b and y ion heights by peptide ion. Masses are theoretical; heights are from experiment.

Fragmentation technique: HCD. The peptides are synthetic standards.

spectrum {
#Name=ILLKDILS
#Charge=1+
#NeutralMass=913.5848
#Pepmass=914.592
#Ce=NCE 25
MZ        Rel. Int. label
227.175   120       b2
340.259   90        b3
468.354   80        b4
575.340   170       y5
583.381   560       b5
688.424   150       y6
696.465   950       b6
801.508   20        y7
809.549   1000      b7
}

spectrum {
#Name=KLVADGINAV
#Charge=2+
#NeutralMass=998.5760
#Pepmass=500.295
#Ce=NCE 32
MZ        Rel. Int. label
118.086   700       y1
189.123   610       y2
242.186   100       b2
292.674   20        b6^2
303.166   100       y3
341.255   380       b3
349.216   30        b7^2
406.237   60        b8^2
412.292   250       b4
441.756   120       b9^2
527.319   310       b5
584.340   1000      b6
697.424   970       b7
811.467   1000      b8
882.504   350       b9
}

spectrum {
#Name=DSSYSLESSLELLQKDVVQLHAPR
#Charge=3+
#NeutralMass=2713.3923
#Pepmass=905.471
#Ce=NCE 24
MZ        Rel. Int. label
203.066   90        b2
240.638   20        y4^2
272.172   160       y2
290.098   160       b3
343.209   140       y3
361.209   30        y6^2
410.743   40        y7^2
453.162   90        b4
460.277   70        y8^2
480.268   150       y4
540.194   120       b5
581.838   70        y10^2
593.352   60        y5
645.867   60        y11^2
653.278   70        b6
702.410   90        y12^2
721.410   100       y6
758.952   120       y13^2
782.320   80        b7
820.479   150       y7
823.473   180       y14^2
869.352   40        b8
880.015   140       y15^2
898.433   80        b16^2
919.547   50        y8
923.531   290       y16^2
947.968   20        b17^2
967.047   820       y17^2
997.502   20        b18^2
1031.568  940       y18^2
1034.574  50        y9
1061.531  30        b19^2
1088.110  540       y19^2
1131.626  1000      y20^2
1186.603  50        b21^2
1198.511  20        b11
1213.158  190       y21^2
1222.121  40        b22^2
1256.674  130       y22^2
1290.728  30        y11
1311.595  20        b12
1403.812  20        y12
1795.860  20        b16
}

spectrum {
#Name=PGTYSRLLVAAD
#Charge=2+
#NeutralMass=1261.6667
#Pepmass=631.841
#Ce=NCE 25
MZ        Rel. Int. label
134.045   60        y1
155.081   80        b2
205.082   240       y2
256.129   70        b3
276.119   190       y3
375.187   100       y4
388.208   40        b7^2
419.193   20        b4
444.751   300       b8^2
488.271   20        y5
494.285   600       b9^2
529.803   1000      b10^2
565.322   550       b11^2
662.326   30        b6
757.457   10        y7
775.410   40        b7
844.489   50        y8
888.494   190       b8
987.562   270       b9
1007.552  50        y9
1058.599  150       b10
1108.600  50        y10
1129.636  10        b11
1165.621  70        y11
}

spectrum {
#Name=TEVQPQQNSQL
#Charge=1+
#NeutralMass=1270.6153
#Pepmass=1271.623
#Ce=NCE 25
MZ        Rel. Int. label
458.225   20        b4
589.294   60        y5
811.394   100       b7
814.405   1000      y7
925.437   90        b8
942.464   90        y8
1012.469  70        b9
1041.532  40        y9
1140.528  80        b10
}

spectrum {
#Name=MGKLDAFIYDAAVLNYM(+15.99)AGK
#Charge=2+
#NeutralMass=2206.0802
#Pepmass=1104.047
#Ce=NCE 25
MZ        Rel. Int. label
430.248   400       b4
545.275   400       b5
616.312   600       b6
699.313   400       y6
763.381   800       b7
812.397   600       y7
876.465   1000      b8
911.466   400       y8
982.503   200       y9
1039.528  400       b9
1053.540  400       y10
1154.555  400       b10
1168.567  400       y11
1331.630  1000      y12
1395.698  400       b13
1444.714  400       y13
1591.782  400       y14
1662.820  200       y15
}

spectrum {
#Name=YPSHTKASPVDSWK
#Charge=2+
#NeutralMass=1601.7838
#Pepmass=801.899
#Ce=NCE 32
MZ        Rel. Int. label
147.113   562       y1
261.123   250       b2
333.192   500       y2
420.224   812       y3
485.214   250       b4
535.251   312       y4
586.262   188       b5
628.325   500       y11^2
635.807   188       b12^2
671.841   562       y12^2
714.357   188       b6
720.367   1000      y13^2
728.846   188       b13^2
731.372   500       y6
785.394   62        b7
818.404   375       y7
872.426   312       b8
889.441   500       y8
1017.536  500       y9
1068.547  125       b10
1118.584  562       y10
1183.574  375       b11
1255.643  188       y11
1270.606  188       b12
1342.675  312       y12
1456.686  125       b13
}

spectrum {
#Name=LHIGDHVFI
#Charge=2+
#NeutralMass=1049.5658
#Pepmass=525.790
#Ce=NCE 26
MZ        Rel. Int. label
132.102   390       y1
251.150   890       b2
279.170   1000      y2
337.174   430       b6^2
386.709   830       b7^2
460.243   350       b8^2
469.248   440       y8^2
673.342   470       b6
772.410   810       b7
800.430   670       y7
}

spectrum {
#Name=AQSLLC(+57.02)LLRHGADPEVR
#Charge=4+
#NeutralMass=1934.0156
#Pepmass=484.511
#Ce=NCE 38
MZ        Rel. Int. label
175.119   150       y1
200.103   110       b2
250.645   50        y4^2
274.187   400       y2
287.135   20        b3
294.147   10        y8^3
403.230   30        y3
440.717   20        y8^2
474.914   30        y12^3
500.283   1000      y4
512.609   20        y13^3
518.768   80        y9^2
575.310   80        y10^2
615.310   20        y5
631.852   100       y11^2
686.347   10        y6
711.867   240       y12^2
743.368   50        y7
768.409   150       y13^2
880.427   50        y8
1036.528  180       y9
}

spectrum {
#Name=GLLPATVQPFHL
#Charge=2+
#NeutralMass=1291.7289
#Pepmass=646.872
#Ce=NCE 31
MZ        Rel. Int. label
171.113   300       b2
269.161   250       y2
284.197   100       b3
416.229   60        y3
505.277   940       y9^2
513.282   770       y4
561.819   170       y10^2
641.341   110       y5
740.409   180       y6
841.457   530       y7
912.494   290       y8
1009.547  1000      y9
1122.631  50        y10
}

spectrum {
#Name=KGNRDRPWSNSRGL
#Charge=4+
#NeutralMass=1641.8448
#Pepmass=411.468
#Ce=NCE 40
MZ        Rel. Int. label
132.102   190       y1
189.123   80        y2
286.151   60        b5^2
317.169   50        y6^2
345.224   50        y3
410.209   20        y7^2
432.257   240       y4
433.550   20        b11^3
458.735   30        y8^2
486.583   50        y12^3
505.591   1000      y13^3
536.786   110       y9^2
546.299   240       y5
549.284   20        b9^2
571.295   20        b5
594.299   210       y10^2
633.331   330       y6
649.821   30        b11^2
819.411   100       y7
916.464   120       y8
}

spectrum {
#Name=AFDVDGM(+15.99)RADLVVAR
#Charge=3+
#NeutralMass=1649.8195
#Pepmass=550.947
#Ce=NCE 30
MZ        Rel. Int. label
175.119   80        y1
219.113   360       b2
246.156   20        y2
334.140   390       b3
345.224   50        y3
433.208   10        b4
444.293   40        y4
450.275   30        y8^2
523.792   10        y9^2
552.303   350       y10^2
557.377   70        y5
609.817   450       y11^2
659.351   360       y12^2
672.404   20        y6
716.864   1000      y13^2
743.441   10        y7
790.398   70        y14^2
}

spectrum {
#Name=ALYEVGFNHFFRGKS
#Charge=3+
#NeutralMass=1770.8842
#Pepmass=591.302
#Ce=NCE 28
MZ        Rel. Int. label
185.128   220       b2
291.166   10        y3
348.192   50        b3
439.735   20        y7^2
447.267   20        y4
477.234   40        b4
496.757   30        y8^2
570.291   40        y9^2
594.336   40        y5
598.802   360       y10^2
648.336   510       y11^2
712.857   380       y12^2
741.404   50        y6
794.389   1000      y13^2
850.931   30        y14^2
878.463   30        y7
992.506   20        y8
1196.596  20        y10
}